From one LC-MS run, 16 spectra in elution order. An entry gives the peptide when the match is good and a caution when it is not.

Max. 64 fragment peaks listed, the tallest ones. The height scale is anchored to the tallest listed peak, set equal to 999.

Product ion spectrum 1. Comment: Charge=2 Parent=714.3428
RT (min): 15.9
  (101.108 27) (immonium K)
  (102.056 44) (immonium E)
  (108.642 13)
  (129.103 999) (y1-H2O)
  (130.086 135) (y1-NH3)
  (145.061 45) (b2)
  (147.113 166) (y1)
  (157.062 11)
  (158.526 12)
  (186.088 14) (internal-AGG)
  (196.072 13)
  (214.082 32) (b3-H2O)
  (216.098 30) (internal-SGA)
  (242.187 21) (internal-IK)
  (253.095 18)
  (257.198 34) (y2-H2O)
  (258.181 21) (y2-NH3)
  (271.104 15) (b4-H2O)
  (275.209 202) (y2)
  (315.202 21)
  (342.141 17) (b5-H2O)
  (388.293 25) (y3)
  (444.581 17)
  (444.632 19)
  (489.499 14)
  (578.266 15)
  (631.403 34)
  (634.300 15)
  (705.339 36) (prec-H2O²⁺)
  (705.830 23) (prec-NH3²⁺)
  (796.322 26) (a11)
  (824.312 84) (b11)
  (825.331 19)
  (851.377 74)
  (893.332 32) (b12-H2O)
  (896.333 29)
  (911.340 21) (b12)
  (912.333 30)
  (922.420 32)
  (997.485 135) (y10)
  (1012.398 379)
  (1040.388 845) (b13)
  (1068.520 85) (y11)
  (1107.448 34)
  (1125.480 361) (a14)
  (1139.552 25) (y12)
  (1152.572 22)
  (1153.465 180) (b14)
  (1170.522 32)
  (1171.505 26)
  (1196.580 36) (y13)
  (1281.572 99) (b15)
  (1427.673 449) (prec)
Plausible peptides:
1. GSSGAAGGAGESEIKK, carrying a sodium ion in place of a proton (+21.982 Da) at an undetermined site	very likely, 90%

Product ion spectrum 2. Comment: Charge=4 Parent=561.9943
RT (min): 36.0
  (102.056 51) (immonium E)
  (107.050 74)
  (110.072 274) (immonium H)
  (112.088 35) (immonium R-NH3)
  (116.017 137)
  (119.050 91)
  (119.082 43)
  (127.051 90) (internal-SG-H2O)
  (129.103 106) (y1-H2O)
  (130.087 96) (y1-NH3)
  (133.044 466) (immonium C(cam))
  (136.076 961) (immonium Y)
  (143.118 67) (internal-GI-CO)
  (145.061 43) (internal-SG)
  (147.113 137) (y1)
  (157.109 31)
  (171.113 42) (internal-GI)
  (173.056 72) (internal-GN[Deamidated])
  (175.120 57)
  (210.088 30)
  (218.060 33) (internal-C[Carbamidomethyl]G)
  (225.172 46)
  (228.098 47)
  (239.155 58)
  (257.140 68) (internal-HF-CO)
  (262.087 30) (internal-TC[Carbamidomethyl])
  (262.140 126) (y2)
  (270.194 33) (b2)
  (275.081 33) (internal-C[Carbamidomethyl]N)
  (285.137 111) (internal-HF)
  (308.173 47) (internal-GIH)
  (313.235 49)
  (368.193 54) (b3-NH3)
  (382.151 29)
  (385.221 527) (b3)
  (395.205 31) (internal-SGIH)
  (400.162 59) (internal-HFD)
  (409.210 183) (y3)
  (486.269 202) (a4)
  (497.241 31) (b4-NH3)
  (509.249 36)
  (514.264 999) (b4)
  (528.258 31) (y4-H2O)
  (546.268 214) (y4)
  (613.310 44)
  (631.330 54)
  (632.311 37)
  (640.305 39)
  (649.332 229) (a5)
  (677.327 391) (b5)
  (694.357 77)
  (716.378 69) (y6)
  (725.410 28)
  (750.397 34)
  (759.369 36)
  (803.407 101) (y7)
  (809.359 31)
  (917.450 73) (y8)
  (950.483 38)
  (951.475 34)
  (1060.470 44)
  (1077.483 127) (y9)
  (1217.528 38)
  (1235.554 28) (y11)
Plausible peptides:
1. RIDEYC[Carbamidomethyl]GN[Deamidated]GTC[Carbamidomethyl]NSGIHFDK isolated at M+1	very likely, 90%

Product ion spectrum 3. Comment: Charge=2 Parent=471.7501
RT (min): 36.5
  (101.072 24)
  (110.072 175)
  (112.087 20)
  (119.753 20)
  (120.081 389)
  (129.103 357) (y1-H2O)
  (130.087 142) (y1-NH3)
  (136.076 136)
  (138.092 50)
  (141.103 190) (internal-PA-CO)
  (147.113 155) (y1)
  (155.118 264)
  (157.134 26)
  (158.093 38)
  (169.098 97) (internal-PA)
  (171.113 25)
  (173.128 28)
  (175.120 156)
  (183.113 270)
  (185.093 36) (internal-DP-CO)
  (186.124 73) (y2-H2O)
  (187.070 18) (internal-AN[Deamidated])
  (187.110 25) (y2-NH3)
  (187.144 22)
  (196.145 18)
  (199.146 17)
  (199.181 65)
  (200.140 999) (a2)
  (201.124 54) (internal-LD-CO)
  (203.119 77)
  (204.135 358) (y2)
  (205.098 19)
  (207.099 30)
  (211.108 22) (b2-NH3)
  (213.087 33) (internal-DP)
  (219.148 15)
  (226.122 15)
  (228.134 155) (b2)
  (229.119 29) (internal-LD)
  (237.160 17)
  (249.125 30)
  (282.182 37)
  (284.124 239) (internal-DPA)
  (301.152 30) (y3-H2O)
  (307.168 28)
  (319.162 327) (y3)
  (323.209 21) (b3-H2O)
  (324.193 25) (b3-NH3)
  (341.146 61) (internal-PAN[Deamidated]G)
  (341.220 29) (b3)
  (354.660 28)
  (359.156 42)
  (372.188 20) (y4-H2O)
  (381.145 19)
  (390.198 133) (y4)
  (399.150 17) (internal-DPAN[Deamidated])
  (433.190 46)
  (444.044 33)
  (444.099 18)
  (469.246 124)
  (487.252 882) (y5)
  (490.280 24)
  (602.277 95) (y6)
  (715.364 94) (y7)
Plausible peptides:
1. NLLDPAN[Deamidated]GK	near certain, 99%

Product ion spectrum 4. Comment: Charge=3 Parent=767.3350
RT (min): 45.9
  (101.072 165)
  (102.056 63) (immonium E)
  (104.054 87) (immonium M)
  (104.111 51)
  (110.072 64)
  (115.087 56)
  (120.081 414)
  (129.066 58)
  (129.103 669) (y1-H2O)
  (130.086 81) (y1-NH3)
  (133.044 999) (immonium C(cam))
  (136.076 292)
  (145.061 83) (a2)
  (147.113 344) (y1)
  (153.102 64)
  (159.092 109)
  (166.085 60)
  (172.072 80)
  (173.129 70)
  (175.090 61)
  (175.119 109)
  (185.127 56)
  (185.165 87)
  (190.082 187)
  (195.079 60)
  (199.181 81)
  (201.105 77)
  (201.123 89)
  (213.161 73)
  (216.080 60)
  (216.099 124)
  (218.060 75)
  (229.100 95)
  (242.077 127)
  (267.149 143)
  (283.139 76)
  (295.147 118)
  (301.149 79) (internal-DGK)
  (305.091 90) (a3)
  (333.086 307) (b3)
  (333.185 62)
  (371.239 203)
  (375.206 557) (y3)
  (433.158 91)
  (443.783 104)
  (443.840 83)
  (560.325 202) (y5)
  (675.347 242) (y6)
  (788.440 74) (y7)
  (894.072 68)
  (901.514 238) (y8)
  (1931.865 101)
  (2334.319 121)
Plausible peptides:
1. N[Deamidated]GC[Carbamidomethyl]MEGAC[Carbamidomethyl]GTC[Carbamidomethyl]TVLIDGKPMK	very likely, 90%

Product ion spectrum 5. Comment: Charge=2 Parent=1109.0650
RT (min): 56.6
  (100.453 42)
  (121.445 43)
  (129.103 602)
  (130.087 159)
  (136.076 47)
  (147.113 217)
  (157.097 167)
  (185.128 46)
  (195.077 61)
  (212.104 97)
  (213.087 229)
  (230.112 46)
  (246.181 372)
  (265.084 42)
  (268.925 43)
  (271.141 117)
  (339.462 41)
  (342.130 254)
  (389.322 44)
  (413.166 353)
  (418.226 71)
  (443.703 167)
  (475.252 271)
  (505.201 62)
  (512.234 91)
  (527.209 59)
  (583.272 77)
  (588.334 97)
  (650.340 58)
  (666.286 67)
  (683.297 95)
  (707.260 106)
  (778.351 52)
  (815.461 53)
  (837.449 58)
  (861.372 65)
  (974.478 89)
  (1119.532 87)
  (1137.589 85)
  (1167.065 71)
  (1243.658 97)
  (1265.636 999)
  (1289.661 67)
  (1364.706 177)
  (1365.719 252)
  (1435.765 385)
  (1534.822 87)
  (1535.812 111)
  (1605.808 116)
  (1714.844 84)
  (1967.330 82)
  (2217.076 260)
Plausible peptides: no confident match

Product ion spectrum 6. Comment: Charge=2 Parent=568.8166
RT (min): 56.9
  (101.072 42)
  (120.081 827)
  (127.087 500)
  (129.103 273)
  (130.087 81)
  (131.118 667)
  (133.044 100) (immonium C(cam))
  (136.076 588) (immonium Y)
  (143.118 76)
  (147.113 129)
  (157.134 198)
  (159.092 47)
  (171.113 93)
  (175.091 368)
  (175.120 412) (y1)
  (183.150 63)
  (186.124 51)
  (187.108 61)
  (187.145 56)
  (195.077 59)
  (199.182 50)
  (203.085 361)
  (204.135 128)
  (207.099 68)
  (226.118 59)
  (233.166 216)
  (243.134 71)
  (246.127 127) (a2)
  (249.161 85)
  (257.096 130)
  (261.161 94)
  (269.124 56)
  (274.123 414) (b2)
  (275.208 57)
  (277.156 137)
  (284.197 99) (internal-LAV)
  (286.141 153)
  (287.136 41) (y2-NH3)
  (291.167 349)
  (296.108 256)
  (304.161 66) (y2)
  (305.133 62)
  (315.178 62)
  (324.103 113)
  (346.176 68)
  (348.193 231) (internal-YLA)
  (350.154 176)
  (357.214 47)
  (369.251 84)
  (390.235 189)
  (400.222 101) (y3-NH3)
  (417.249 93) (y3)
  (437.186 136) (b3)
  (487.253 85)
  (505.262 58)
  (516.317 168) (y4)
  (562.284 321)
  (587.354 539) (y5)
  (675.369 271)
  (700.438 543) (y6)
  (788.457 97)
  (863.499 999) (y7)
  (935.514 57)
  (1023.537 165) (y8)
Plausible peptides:
1. LC[Carbamidomethyl]YLAVLER	very likely, 90%

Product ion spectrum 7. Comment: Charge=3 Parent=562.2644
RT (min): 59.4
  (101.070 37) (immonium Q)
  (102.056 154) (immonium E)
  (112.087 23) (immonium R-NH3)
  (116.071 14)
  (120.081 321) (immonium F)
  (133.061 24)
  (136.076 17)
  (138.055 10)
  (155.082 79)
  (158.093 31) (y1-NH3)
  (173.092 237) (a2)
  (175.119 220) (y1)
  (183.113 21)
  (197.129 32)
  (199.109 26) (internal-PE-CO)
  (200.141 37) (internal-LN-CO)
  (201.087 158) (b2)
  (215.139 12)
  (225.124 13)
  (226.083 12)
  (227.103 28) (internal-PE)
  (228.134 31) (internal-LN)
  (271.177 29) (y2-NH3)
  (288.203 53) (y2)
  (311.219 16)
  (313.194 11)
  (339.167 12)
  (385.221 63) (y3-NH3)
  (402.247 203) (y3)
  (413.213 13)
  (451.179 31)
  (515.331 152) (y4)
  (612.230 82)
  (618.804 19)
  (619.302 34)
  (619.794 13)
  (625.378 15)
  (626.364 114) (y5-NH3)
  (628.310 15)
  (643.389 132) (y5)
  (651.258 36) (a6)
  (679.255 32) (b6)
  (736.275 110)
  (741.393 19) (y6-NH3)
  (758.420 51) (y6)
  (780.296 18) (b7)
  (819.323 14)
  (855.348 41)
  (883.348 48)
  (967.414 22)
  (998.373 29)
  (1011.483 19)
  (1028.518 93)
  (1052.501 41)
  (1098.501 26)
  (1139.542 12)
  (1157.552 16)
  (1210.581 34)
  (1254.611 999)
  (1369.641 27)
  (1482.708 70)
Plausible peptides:
1. AEIDPETFDQLNIR + an aluminium ion in place of three protons (+23.958 Da) (site open)	very likely, 90%

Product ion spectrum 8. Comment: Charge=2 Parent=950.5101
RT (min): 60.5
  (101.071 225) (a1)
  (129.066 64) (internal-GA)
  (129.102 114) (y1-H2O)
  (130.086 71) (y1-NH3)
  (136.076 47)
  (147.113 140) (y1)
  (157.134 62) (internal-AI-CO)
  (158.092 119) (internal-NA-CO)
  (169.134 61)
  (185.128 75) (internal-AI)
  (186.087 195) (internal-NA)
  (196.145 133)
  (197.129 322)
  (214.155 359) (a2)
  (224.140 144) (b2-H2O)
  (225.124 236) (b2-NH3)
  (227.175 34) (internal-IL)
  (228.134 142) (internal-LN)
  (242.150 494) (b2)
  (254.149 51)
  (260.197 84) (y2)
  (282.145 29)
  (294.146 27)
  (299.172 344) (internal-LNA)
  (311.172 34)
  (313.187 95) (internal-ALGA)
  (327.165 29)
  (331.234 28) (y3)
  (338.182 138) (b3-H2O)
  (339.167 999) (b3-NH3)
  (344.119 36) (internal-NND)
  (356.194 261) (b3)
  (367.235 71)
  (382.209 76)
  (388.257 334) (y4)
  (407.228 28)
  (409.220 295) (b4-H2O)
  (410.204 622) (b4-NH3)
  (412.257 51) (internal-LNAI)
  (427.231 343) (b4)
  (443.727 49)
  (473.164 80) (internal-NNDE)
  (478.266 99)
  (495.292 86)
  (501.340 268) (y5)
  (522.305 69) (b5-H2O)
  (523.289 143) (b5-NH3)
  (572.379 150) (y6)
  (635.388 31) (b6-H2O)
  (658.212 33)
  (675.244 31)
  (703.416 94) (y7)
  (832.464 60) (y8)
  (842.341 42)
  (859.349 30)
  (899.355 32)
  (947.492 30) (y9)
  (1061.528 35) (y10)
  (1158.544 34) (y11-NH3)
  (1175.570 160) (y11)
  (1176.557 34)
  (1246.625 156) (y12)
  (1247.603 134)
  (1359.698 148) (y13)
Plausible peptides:
1. QLNAILANNDEMALGAIK isolated at M+1	near certain, 99%

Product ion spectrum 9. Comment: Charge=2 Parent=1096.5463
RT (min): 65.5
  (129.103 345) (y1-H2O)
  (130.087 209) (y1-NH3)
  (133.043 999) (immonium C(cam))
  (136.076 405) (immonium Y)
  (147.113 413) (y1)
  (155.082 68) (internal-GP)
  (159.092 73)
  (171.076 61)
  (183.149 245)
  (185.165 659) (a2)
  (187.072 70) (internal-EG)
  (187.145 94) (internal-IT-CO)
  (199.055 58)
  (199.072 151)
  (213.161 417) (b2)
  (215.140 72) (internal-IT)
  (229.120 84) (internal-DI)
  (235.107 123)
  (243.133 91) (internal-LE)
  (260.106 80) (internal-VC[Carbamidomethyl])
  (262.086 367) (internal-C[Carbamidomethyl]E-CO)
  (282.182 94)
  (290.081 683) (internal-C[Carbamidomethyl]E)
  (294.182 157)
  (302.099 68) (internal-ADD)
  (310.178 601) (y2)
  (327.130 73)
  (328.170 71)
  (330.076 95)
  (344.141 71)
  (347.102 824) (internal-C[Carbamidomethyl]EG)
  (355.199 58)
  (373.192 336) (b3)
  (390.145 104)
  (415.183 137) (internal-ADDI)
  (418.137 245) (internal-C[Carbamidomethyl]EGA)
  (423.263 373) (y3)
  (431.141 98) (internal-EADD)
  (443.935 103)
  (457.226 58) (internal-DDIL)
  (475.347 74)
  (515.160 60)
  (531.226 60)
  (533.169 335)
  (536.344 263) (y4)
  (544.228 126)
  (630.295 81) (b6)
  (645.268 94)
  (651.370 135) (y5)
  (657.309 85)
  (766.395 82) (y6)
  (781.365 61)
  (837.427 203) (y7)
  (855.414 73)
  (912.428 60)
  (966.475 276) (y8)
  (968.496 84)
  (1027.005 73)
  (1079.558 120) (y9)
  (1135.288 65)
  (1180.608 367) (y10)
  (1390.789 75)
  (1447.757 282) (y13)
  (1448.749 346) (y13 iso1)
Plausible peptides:
1. LVC[Carbamidomethyl]EGAN[Deamidated]GPITLEADDILYK	very likely, 90%

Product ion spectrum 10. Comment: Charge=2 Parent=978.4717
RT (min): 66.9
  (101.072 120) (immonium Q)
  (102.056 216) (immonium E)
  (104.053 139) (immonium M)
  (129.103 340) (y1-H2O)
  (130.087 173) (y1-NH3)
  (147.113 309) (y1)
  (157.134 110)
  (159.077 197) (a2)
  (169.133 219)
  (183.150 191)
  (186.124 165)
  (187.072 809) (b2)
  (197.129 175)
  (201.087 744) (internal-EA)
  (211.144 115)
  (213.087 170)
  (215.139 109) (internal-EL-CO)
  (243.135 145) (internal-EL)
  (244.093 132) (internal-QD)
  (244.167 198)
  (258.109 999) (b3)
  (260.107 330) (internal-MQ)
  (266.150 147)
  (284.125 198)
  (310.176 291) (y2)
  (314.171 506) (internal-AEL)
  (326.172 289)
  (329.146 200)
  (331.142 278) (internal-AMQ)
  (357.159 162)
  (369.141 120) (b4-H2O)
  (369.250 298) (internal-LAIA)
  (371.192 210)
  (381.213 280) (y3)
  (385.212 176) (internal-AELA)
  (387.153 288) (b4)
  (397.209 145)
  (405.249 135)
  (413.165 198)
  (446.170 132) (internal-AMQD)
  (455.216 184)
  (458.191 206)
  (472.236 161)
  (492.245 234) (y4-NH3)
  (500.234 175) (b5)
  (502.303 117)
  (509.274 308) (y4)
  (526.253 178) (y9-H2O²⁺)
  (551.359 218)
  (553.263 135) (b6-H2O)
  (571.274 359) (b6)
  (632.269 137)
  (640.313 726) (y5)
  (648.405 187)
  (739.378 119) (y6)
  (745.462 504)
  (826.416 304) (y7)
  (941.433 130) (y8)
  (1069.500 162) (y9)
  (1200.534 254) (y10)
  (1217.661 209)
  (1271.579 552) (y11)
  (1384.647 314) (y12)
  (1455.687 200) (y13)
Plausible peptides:
1. GEAELAIAMQDSVMQAYK isolated at M+1	near certain, 99%

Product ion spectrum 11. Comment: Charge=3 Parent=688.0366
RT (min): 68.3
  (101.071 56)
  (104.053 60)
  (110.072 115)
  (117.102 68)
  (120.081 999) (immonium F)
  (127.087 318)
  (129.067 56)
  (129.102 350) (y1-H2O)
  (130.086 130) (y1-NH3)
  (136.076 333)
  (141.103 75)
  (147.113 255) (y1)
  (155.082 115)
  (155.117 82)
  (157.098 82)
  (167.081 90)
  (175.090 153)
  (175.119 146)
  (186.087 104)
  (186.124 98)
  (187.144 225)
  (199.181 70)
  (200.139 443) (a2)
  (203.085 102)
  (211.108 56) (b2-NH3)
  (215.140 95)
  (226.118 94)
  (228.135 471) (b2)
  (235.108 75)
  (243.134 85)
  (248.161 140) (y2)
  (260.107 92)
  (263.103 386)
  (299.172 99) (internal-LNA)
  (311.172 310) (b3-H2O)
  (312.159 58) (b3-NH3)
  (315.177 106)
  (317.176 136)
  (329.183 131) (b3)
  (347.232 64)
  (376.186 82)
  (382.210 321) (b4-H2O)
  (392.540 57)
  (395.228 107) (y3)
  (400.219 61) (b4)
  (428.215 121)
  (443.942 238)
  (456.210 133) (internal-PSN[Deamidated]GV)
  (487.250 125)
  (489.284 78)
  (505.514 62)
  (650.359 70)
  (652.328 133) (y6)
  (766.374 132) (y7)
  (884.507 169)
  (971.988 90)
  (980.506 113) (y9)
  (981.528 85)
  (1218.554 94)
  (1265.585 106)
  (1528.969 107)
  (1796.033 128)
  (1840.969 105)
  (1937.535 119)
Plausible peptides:
1. NLTALPSN[Deamidated]GVITLNAADFTK isolated at M+1	very likely, 90%

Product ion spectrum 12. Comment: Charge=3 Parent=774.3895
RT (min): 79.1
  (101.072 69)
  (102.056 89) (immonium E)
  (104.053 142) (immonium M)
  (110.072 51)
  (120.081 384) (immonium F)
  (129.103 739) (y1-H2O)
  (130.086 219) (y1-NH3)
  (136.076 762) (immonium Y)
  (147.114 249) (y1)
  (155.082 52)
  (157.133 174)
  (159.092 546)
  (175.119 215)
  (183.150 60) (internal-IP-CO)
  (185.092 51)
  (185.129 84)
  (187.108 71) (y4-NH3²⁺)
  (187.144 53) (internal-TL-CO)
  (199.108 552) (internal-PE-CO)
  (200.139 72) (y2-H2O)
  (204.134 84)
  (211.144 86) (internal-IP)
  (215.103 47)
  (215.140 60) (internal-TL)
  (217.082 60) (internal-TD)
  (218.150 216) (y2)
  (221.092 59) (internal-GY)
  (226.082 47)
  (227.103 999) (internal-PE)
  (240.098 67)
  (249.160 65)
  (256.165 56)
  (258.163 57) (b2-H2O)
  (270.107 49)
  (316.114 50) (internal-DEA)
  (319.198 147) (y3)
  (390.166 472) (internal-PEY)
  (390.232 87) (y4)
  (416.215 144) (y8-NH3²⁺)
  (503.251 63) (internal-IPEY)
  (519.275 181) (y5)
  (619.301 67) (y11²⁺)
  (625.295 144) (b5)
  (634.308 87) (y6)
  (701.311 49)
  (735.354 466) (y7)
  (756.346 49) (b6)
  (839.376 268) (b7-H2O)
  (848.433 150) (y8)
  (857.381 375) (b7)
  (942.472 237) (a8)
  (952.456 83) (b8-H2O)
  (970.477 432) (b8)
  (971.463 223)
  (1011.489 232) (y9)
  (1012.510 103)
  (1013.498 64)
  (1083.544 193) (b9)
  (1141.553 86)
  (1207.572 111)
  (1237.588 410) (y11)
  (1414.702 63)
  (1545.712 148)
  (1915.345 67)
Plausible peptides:
1. KFGYEMTLIPEYLTDEATAK isolated at M+1	near certain, 99%

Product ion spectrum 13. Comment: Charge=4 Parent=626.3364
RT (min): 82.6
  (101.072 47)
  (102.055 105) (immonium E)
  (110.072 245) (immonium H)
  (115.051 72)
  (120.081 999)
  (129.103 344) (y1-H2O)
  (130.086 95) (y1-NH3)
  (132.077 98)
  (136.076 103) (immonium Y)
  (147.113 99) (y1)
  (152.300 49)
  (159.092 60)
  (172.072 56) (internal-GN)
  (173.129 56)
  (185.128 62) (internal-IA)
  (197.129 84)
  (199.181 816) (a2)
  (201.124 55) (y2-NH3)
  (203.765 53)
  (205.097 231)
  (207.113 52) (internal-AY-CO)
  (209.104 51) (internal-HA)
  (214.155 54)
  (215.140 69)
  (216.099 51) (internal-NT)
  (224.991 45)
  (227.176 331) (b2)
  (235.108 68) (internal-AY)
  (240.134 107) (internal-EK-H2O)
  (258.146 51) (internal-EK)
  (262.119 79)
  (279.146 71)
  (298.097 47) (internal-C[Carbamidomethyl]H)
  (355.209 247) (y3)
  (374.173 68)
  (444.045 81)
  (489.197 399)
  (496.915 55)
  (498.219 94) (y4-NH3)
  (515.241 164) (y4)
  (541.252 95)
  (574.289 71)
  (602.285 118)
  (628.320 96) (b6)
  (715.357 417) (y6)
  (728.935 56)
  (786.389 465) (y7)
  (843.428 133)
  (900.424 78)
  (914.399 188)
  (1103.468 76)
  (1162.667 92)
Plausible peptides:
1. LLEGNTAYVEKEIAALASLC[Carbamidomethyl]HAK isolated at M+1	very likely, 90%

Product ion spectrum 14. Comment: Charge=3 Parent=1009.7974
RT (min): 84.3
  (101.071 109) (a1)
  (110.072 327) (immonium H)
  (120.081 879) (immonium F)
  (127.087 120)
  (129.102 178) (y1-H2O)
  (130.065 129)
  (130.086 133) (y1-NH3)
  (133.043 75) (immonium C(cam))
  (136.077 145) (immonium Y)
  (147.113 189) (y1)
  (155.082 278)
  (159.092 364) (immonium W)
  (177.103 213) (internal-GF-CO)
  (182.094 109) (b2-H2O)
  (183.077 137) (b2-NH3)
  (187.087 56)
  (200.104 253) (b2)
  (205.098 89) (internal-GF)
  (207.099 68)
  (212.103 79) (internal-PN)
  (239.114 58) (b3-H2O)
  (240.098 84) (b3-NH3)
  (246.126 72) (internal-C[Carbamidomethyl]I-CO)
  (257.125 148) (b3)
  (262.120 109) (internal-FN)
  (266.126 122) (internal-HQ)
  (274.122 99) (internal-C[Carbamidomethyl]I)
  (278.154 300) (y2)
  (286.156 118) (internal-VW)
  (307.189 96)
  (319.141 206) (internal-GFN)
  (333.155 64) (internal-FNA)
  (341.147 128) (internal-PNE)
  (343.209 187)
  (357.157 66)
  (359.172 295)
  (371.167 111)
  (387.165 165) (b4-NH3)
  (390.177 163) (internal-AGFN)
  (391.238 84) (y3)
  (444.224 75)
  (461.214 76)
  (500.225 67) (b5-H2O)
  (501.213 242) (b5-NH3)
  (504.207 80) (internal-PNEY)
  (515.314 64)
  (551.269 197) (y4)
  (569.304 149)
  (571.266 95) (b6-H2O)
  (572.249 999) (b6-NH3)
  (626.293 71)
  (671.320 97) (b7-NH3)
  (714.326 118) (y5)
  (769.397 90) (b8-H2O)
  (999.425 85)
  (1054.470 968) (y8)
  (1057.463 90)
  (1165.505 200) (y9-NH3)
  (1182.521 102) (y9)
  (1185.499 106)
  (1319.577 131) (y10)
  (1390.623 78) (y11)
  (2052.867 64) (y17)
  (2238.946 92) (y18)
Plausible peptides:
1. QAGFNAVVWSTLDDMAHQPNEYC[Carbamidomethyl]IMK isolated at M+2	near certain, 99%

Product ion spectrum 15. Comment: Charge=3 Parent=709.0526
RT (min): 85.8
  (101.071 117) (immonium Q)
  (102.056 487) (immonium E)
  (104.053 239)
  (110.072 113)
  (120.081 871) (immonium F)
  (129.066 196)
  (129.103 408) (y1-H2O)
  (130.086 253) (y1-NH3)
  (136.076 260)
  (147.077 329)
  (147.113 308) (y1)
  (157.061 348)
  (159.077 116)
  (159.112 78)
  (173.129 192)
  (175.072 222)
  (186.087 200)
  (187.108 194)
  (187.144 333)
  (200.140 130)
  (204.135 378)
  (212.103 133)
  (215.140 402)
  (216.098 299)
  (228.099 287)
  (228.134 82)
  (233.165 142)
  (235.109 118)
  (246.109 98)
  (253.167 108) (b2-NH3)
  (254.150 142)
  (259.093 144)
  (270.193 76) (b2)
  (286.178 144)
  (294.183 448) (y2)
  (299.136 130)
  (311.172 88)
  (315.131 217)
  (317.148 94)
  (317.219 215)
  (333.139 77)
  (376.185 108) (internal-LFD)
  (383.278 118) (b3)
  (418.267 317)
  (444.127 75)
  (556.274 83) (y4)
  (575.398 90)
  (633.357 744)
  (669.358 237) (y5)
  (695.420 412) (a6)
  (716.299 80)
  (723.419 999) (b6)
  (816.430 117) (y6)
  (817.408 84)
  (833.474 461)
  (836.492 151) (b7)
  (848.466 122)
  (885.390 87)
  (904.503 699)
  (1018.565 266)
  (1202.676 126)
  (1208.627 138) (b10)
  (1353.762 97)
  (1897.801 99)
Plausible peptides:
1. LRLPNEIEQDVFLFDFK isolated at M+2	very likely, 90%

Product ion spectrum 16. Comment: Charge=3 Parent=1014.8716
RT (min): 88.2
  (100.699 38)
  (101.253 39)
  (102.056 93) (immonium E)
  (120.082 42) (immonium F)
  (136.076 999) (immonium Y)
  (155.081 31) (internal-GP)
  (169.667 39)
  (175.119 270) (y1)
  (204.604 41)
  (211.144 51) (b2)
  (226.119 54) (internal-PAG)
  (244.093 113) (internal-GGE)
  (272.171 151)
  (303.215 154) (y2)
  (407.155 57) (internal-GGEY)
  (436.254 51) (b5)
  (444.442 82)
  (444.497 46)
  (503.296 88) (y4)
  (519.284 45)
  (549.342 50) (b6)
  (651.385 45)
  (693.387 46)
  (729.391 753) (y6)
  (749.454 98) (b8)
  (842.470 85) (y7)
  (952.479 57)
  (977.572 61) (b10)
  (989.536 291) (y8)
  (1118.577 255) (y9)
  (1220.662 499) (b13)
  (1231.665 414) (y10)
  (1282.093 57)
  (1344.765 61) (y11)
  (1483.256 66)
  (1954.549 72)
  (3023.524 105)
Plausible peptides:
1. LPAGPITVLDGGEYAGDALLEFLPEAEKR isolated at M+1	near certain, 99%

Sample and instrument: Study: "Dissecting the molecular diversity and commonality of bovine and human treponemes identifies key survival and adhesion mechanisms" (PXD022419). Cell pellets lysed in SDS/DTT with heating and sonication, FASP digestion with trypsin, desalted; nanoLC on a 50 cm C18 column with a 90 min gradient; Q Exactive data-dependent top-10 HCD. Experimental condition: material: cell pellet. Protein cleavage by trypsin. Data acquired on Q Exactive.